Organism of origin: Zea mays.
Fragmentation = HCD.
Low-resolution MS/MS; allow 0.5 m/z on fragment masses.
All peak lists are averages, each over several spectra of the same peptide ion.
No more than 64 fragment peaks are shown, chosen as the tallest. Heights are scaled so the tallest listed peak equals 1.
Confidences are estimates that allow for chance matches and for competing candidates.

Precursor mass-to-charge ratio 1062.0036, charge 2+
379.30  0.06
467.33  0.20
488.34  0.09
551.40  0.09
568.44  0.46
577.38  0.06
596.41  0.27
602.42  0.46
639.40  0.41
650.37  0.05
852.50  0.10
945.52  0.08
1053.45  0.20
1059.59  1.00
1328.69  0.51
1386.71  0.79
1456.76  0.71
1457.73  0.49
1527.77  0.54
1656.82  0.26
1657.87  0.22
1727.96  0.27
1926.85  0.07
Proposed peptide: VPAQAEAAGGPDGGIDDDLQAR, 90%
Chemical formula: C87H139N27O35; Matched intensity: 83%; Bond coverage: 10 of 21
Peak labels: 379.30 b4-NH3, 467.33 b5, 568.44 a6, 596.41 b6, 602.42 y5, 639.40 a7, 650.37 b7-NH3, 852.50 b10, 945.52 y8, 1059.59 y10, 1328.69 y13, 1456.76 y15, 1457.73 y15 iso1, 1527.77 y16, 1656.82 y17, 1657.87 y17 iso1, 1727.96 y18, 1926.85 y20